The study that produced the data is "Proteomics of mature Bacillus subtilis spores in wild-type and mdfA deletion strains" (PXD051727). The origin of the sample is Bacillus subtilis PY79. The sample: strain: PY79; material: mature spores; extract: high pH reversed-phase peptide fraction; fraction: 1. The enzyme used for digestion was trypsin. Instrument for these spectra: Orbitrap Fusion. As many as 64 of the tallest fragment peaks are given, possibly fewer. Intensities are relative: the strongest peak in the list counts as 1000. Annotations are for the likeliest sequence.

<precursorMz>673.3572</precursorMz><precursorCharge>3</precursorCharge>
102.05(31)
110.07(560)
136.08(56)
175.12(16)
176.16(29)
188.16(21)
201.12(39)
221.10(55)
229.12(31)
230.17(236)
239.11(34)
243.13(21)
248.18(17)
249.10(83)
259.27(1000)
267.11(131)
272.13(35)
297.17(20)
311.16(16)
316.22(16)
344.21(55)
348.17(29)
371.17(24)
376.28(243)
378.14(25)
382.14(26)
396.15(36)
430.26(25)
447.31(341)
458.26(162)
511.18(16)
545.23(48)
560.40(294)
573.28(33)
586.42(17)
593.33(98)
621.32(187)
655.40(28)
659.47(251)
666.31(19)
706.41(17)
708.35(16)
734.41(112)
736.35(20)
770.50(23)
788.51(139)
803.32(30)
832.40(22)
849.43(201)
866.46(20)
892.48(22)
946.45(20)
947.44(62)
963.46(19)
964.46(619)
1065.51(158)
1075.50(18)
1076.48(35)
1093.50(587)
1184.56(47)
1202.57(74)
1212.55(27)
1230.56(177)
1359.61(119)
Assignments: imm E at 102.05, imm H at 110.07, imm Y at 136.08, internal-LD-CO at 201.12, internal-LD at 229.12, whole tag at 230.17, internal-EH-CO at 239.11, internal-EH-H2O at 249.10, internal-EH at 267.11, a1 at 316.22, b1 at 344.21, y1 at 376.28, internal-EHE-H2O at 378.14, internal-DEH at 382.14, internal-EHE at 396.15, a2 at 430.26, y2 at 447.31, b2 at 458.26, internal-DEHE at 511.18, y3 at 560.40, a3 at 593.33, b3 at 621.32, y4 at 659.47, a4 at 706.41, b4 at 734.41, y5-H2O at 770.50, y5 at 788.51, b5-NH3 at 832.40, b5 at 849.43, b6-H2O at 946.45, b6-NH3 at 947.44, b6 at 964.46, a7 at 1065.51, b7-H2O at 1075.50, b7-NH3 at 1076.48, b7 at 1093.50, a8 at 1202.57, b8-H2O at 1212.55, b8 at 1230.56, b9 at 1359.61
Match: [TMT6plex]-NNYLDDEHEVIAK[TMT6plex]
How sure: secure, 99%
Elemental formula: C83[13C]8H142N20[15N]2O29
Intensity explained: 77%
Bonds covered: 12 of 12
Precursor neutral mass: 2017.050 Da
Peptide ends: one end was not made by the enzyme
Residues the ladder does not order: none